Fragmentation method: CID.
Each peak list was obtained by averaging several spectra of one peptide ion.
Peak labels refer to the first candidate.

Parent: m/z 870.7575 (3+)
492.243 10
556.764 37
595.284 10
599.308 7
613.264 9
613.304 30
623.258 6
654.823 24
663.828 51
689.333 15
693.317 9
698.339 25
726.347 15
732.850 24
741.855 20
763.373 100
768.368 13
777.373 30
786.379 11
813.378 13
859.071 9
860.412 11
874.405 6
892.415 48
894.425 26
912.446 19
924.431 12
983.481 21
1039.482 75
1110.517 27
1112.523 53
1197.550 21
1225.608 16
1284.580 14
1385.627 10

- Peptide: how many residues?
  The peptide has 24 residues.

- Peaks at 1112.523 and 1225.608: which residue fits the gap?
  Here the gap is 113.085, a match for leucine or isoleucine (L/I) with its residue mass of 113.084.

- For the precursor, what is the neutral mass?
  That works out to 2609.251 Da: (m/z − 1.00728) × 3.

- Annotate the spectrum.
  595.28 is y5, 763.37 is y7 +PA, 892.42 is y8 +E, 1039.48 is y9 +F, 1110.52 is y10 +A, 1197.55 is y11 +S, 1284.58 is y12 +S, 1385.63 is y13 +T, 693.32 is y13²⁺, 613.26 is b5, 726.35 is b6 +L, 813.38 is b7 +S, 912.45 is b8 +V, 983.48 is b9 +A, 492.24 is b9²⁺, 1112.52 is b10 +E, 556.76 is b10²⁺, 1225.61 is b11 +I, 613.30 is b11²⁺, 663.83 is b12²⁺ +T, 786.38 is b15²⁺ +SSA, 924.43 is b17²⁺ +FE, 874.41 is y8-H2O, 654.82 is b12-H2O²⁺, 698.34 is b13-H2O²⁺, 741.86 is b14-H2O²⁺, 777.37 is b15-H2O²⁺

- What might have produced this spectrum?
  AFHEQLSVAEITSSAFEPASMMVK (99%)

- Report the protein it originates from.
  Tubulin alpha-3 chain (TUBA3, P22275), residues 281 to 304.

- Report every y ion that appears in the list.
  y5, y7, y8, y9, y10, y11, y12 and y13.

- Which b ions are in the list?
  b5, b6, b7, b8, b9, b10, b11, b12, b15 and b17.